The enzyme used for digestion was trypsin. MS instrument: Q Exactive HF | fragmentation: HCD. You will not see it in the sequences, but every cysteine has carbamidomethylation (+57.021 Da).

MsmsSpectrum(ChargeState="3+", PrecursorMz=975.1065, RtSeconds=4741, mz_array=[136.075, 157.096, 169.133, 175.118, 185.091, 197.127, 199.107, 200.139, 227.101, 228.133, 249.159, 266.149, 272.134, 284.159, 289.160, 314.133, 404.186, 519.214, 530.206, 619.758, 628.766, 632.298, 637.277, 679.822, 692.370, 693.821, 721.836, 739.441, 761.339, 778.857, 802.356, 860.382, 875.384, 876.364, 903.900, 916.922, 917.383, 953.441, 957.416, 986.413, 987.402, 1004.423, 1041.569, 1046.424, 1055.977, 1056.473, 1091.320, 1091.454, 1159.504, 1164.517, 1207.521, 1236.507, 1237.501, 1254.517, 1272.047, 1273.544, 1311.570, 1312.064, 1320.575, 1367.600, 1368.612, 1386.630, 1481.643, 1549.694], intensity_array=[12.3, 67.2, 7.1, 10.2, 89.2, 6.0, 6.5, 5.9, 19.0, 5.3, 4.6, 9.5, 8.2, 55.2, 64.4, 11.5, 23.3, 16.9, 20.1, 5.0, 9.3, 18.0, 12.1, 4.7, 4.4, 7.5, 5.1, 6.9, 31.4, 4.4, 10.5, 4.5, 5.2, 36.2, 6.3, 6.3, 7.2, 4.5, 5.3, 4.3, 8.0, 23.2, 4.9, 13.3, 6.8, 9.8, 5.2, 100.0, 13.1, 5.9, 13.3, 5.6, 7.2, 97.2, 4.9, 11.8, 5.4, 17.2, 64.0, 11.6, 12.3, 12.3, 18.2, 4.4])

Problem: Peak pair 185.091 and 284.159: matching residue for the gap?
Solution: The spacing of 99.068 matches valine (V), whose residue mass is 99.068.

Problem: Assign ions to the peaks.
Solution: immonium Y at 136.08 | a2 at 157.10 | int(PV-CO) at 169.13 | y1 at 175.12 | b2 at 185.09 | int(PV) at 197.13 | int(PE-CO) at 199.11 | int(LN-CO) at 200.14 | int(PE) at 227.10 | int(LN) at 228.13 | b3-H2O at 266.15 | y2-NH3 at 272.13 | b3 at 284.16 | y2 at 289.16 | int(PES) at 314.13 | y3 at 404.19 | y4 at 519.21 | int(PESTD) at 530.21 | y5 at 632.30 | b14^2+ at 721.84 | y6 at 761.34 | b15^2+ at 778.86 | y7 at 876.36 | b17^2+ at 916.92 | b10 at 957.42 | y8-H2O at 986.41 | y8-NH3 at 987.40 | y8 at 1004.42 | y18^2+ at 1055.98 | y18^2+ iso1 at 1056.47 | y9 at 1091.45 | y21^2+ at 1207.52 | y10-H2O at 1236.51 | y10-NH3 at 1237.50 | y10 at 1254.52 | y22^2+ at 1272.05 | b13-H2O at 1311.57 | y23-NH3^2+ at 1312.06 | y23^2+ at 1320.58 | y11 at 1367.60 | y11 iso1 at 1368.61 | y12 at 1481.64

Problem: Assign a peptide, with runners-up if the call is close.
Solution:
- SPVPESTDGSKDELNIYSQDELDDNR (prob. 0.99)

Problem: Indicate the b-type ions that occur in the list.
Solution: b2, b3, b10, b14, b15 and b17.